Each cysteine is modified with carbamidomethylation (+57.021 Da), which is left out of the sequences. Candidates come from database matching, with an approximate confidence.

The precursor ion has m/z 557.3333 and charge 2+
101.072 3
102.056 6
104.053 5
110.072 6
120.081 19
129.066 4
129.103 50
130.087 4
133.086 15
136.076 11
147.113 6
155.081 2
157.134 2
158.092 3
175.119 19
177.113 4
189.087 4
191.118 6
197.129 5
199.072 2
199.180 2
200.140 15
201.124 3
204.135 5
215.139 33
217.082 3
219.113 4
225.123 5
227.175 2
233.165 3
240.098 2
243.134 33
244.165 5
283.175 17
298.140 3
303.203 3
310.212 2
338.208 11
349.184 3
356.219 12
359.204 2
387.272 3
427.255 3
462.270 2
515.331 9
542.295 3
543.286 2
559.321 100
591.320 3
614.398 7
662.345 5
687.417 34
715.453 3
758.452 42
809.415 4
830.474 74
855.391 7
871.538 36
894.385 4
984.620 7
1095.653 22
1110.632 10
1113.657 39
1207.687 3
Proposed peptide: ELLAKPLSSR (0.99)
Modified residues: none | Molecular formula: C49H88N14O15 | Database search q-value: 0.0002 | From protein: Ubiquitin carboxyl-terminal hydrolase, putative (Tb11.01.4060, Q382V7) | Precursor neutral mass: 1112.652 Da | Order taken from the database: none
Peak identities: 102.056 a1, 158.092 y1-17, 175.119 y1, 199.180 LL-28 internal, 200.140 AK internal, 201.124 LS internal, 215.139 a2, 225.123 b2-18, 227.175 LL internal, 243.134 b2, 338.208 b3-18, 349.184 y3, 356.219 b3, 427.255 b4, 462.270 y4, 542.295 y5-17, 559.321 y5, 687.417 y6, 758.452 y7, 871.538 y8, 984.620 y9

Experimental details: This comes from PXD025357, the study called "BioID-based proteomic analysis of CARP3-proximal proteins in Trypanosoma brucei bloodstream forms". The material is from Trypanosoma brucei. Conditions of this sample: material: cells; time: bloodstream form. Cleavage enzyme: trypsin. The data come from Q Exactive. Fragment m/z values are singly charged equivalents where a charge could be assigned, and as recorded otherwise.